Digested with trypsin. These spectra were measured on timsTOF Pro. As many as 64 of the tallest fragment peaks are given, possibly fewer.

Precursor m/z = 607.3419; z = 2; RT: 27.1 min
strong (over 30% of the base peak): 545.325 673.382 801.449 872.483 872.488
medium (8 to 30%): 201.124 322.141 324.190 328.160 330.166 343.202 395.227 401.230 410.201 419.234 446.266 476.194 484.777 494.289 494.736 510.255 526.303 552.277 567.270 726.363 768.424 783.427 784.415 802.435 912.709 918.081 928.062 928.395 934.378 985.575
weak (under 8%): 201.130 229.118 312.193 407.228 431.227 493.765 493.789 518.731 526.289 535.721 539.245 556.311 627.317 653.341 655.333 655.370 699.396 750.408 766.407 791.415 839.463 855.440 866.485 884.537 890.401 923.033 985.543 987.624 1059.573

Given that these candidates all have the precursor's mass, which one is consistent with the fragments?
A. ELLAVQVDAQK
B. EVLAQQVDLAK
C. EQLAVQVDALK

B, EVLAQQVDLAK.

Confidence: 99%
Fragment ions:
- y4, 446.27
- y5, 545.33
- y6, 673.38
- y7, 801.45
- y7 2+, 401.23
- y8, 872.48
- y9, 985.58
- b2, 229.12
- b7, 768.42
- y6-H2O, 655.37
- y7-H2O, 783.43
- y7-NH3, 784.42
- y8-NH3, 855.44
- y9-NH3 2+, 484.78
- b3-H2O, 324.19
- b4-H2O, 395.23
- b7-H2O, 750.41
- a2, 201.12
- int AQQ, 328.16